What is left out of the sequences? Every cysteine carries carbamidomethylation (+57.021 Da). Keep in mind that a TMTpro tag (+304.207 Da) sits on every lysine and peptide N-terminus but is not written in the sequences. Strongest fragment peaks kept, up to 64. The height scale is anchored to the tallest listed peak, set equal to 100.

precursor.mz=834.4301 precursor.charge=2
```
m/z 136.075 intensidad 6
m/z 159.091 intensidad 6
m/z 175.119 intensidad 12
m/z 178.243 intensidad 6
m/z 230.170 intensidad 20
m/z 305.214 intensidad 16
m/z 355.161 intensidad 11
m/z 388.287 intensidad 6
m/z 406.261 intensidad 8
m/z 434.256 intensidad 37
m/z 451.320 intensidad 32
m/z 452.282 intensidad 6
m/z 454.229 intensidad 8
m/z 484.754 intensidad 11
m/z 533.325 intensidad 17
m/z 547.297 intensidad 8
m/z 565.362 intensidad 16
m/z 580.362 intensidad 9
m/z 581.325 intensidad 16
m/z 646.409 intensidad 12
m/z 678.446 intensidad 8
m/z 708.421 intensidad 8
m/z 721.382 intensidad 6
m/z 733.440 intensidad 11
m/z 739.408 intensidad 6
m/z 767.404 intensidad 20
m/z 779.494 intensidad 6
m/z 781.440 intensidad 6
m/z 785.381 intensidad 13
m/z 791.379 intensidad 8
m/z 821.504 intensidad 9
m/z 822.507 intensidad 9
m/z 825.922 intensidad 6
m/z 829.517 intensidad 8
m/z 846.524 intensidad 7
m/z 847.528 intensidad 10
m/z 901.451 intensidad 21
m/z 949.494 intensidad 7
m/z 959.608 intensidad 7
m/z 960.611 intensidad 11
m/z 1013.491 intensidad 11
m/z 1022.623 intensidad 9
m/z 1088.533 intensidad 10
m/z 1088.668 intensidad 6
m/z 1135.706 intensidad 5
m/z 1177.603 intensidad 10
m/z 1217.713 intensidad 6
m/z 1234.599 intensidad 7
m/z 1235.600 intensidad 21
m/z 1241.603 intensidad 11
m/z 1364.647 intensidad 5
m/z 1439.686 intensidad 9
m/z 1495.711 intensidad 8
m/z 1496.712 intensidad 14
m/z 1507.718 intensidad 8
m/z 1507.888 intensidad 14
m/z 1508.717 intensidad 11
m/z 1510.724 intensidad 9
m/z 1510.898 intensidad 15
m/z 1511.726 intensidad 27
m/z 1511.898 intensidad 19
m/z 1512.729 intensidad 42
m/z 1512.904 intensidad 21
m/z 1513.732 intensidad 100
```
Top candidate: EFWPQEVWSR
Probability: 99%
Mods: only the fixed ones; Chemical formula: C73[13C]7H111N17[15N]2O20; Precursor mass error: +1.7 ppm; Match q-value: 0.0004; Measured neutral mass: 1666.846 Da; Order not shown by the fragments: P4-E6, V7-S9
Marked peaks: y1 175.12, y4 547.30, y7 901.45, y9 1234.60, b1 434.26, b2 581.33, b3 767.40, a1 406.26, a3 739.41, precursor-NH3++ 825.92, Imm-W 159.09, whole tag 305.21

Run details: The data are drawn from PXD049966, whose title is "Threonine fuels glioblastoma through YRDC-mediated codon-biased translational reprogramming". Sample from Homo sapiens. The sample: strain: GSC456; material: glioblastoma stem cells; health: glioblastoma; fraction: 04. Digestion enzyme: trypsin. Fragment spectra were generated by HCD and measured on Orbitrap Fusion Lumos.